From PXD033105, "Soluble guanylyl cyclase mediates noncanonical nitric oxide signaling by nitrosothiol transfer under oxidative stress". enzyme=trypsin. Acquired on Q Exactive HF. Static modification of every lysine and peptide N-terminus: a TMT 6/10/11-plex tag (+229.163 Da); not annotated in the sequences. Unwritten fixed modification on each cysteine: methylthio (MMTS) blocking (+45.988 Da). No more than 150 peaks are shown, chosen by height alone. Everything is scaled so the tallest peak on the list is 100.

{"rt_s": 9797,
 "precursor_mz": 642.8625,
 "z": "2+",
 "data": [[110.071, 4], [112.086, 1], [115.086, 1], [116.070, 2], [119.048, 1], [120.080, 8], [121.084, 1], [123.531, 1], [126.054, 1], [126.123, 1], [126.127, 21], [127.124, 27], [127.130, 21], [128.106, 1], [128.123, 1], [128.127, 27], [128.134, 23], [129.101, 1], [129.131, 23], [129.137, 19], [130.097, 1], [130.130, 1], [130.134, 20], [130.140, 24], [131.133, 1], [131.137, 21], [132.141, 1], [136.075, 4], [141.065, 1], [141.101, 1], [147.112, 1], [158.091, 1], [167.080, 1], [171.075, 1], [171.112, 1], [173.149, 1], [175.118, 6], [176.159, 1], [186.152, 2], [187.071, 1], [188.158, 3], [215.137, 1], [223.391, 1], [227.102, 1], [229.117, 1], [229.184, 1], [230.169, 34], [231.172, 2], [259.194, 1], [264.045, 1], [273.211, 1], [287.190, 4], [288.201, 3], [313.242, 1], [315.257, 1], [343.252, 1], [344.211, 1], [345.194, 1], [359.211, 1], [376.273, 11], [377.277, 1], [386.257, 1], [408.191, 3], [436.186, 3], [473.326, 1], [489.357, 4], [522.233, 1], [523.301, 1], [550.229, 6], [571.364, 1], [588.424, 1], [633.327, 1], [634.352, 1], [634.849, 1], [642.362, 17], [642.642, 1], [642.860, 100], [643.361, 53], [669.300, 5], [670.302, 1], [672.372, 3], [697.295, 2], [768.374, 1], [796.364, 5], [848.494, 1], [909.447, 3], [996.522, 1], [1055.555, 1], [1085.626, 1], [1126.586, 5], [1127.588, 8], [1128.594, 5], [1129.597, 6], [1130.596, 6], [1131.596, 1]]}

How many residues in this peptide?
Its length is 7 residues.

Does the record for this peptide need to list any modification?
No reportable modification.

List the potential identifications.
1. GCNFVLK (confident, 99%)

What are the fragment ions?
642.860 parent^2, 643.361 parent^2 iso1, 230.169 intact tag, 127.124 reporter, 128.127 reporter, 130.140 reporter, 128.134 reporter, 129.131 reporter, 127.130 reporter, 131.137 reporter, 126.127 reporter, 130.134 reporter, 129.137 reporter, 376.273 y1, 120.080 immonium F, 550.229 b3, 669.300 a4, 796.364 b5, 287.190 b1, 489.357 y2, 408.191 a2, 909.447 b6, 436.186 b2, 697.295 b4, 231.172 intact tag iso1, 768.374 a5, 522.233 a3, 377.277 y1 iso1, 128.123 reporter, 670.302 a4 iso1, 588.424 y3, 634.352 parent-NH3^2, 634.849 parent-NH3^2 iso1, 126.123 reporter, 259.194 a1, 131.133 reporter, 130.130 reporter, 121.084 immonium F iso1, 132.141 reporter iso1

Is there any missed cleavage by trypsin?
None.

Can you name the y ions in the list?
y1, y2 and y3.

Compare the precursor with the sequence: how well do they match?
That is an error of -2.4 ppm, since the calculated m/z is 642.8641.